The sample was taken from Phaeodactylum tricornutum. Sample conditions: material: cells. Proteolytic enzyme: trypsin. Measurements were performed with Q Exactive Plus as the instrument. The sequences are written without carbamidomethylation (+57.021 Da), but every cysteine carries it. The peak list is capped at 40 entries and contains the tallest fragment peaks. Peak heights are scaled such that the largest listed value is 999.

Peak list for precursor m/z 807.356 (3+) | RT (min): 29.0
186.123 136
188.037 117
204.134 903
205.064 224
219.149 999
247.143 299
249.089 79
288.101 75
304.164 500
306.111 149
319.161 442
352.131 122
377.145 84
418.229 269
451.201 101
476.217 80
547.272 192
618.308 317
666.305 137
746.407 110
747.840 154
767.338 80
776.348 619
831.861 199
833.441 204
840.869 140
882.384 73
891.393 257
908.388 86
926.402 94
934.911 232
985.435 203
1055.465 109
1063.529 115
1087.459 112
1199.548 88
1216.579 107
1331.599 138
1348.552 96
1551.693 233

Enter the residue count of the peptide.
The peptide is 22 residues long.

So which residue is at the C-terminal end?
K, lysine.

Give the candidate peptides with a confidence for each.
VFGM[Oxidation]TSTEGYDH[Oxidation]TESKAEVDGK
ID confidence: 0.90

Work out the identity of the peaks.
186.123 (y2-H2O); 204.134 (y2); 205.064 (internal GM[Oxidation]); 219.149 (a2); 247.143 (b2); 249.089 (internal M[Oxidation]T); 288.101 (internal GM[Oxidation]T-H2O); 304.164 (b3); 306.111 (internal GM[Oxidation]T); 319.161 (y3); 352.131 (internal FGM[Oxidation]); 418.229 (y4); 451.201 (b4); 547.272 (y5); 618.308 (y6); 666.305 (y12^2+); 746.407 (y7); 747.840 (y13^2+); 767.338 (y14-H2O^2+); 776.348 (y14^2+); 831.861 (y15-H2O^2+); 833.441 (y8); 840.869 (y15^2+); 882.384 (y16-H2O^2+); 891.393 (y16^2+); 908.388 (b9-H2O); 934.911 (y17^2+); 985.435 (y18^2+); 1055.465 (y20-CH4SO^2+); 1063.529 (y10); 1087.459 (y20^2+); 1199.548 (y11-NH3); 1216.579 (y11); 1331.599 (y12); 1551.693 (y14)

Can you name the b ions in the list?
b2, b3 and b4.

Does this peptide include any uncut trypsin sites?
Cleavage was missed after K16, for a total of 1.

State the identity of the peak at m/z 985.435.
m/z 985.435 = y18^2+; the last 18 residues (TSTEGYDHTESKAEVDGK), charge 2+.